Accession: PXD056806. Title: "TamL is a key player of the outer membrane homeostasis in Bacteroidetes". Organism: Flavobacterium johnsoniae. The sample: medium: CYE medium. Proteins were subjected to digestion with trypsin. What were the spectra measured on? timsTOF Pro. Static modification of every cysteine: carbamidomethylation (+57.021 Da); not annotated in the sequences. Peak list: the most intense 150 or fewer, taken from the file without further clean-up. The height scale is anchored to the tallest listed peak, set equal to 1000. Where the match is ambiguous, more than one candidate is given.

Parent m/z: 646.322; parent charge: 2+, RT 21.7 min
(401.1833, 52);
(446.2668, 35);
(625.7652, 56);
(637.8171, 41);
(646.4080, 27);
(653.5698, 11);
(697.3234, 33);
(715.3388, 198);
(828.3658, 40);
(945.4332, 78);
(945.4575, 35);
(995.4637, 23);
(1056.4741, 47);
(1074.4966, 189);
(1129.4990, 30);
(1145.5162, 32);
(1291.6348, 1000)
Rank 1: RDENLSMVEAK (confidence 99%)
Modified residues: none; Formula: C52H90N16O20S; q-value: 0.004; Observed mass: 1290.629 Da; Specificity: one end was not made by the enzyme
Peak assignments: 446.2668 y4 | 401.1833 b3 | 715.3388 b6 | 945.4575 b8 | 1074.4966 b9 | 1145.5162 b10 | 697.3234 b6-H2O | 828.3658 b7-H2O | 1056.4741 b9-H2O | 637.8171 p-NH3^2